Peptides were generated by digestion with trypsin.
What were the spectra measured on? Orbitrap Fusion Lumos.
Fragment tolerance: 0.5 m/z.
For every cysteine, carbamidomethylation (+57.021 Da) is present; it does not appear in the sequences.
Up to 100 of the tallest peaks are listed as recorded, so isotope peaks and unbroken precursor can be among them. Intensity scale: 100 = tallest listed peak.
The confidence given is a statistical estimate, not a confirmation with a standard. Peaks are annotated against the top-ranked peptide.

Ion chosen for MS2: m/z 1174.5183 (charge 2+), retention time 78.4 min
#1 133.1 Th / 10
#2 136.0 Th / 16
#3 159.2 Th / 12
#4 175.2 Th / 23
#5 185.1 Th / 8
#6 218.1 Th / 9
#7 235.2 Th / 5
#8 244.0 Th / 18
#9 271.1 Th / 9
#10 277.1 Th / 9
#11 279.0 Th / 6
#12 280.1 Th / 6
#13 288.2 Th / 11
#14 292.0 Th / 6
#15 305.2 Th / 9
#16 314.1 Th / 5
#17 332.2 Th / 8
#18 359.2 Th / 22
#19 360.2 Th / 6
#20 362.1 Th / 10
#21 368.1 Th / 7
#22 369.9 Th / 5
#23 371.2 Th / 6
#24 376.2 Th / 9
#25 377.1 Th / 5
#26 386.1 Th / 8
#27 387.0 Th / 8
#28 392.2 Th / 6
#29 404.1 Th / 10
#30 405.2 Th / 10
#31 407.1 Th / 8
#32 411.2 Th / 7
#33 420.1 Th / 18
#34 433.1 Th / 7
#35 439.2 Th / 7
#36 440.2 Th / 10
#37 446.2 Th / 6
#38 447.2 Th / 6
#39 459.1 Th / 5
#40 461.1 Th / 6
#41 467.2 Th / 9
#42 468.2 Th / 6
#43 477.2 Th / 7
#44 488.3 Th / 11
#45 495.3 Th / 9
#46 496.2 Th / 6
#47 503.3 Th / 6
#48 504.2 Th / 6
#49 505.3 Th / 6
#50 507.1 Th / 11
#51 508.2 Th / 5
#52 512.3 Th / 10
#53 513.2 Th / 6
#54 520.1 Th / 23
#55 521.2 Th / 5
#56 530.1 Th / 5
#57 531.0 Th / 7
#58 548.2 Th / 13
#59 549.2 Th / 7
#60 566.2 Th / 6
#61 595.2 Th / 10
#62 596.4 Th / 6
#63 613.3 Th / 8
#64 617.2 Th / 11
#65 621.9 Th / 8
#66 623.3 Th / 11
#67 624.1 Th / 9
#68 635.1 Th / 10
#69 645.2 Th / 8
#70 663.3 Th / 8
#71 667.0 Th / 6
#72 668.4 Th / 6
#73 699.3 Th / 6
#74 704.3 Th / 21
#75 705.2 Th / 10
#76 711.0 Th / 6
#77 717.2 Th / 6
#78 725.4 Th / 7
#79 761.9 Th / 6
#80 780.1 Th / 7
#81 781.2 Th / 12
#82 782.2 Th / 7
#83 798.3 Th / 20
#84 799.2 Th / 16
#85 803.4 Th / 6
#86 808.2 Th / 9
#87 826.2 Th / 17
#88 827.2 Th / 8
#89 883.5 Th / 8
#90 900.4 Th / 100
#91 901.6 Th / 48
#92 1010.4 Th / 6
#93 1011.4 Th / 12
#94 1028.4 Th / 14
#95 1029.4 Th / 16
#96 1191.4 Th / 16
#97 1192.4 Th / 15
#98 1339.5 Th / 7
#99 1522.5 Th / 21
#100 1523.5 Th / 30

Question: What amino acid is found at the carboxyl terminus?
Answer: R (arginine).

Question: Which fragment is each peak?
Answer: y1 +R = 175.2, y2 +I = 288.2, y3 +A = 359.2, y4 +E = 488.3, y5 +E = 617.2, y6 +S = 704.3, y7 +V = 803.4, y8 +P = 900.4, y9 +Q = 1028.4, y10 +Y = 1191.4, y13²⁺ +PSF = 761.9, b2 +YD = 279.0, b7 = 826.2, y2-NH3 = 271.1, y9-NH3 = 1011.4, b7-H2O = 808.2, a7 = 798.3, y15²⁺ or y8-NH3 = 883.5, imm W = 159.2, y3 13C = 360.2, y6 13C = 705.2, b7 13C = 827.2, y8 13C = 901.6, y10 13C = 1192.4

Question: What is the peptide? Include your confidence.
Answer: YDSGCGWPSFYQPVSEEAIR
Est. probability: 99%
Runners-up: none close

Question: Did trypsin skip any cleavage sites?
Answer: The peptide contains none.

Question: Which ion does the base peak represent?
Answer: m/z 900.4 is identified as y8, representing the last 8 residues (PVSEEAIR), charge 1+.

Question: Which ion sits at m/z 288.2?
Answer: The peak at m/z 288.2 comes from y2, that is, the last 2 residues (IR), charge 1+.

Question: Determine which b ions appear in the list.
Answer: b2 and b7.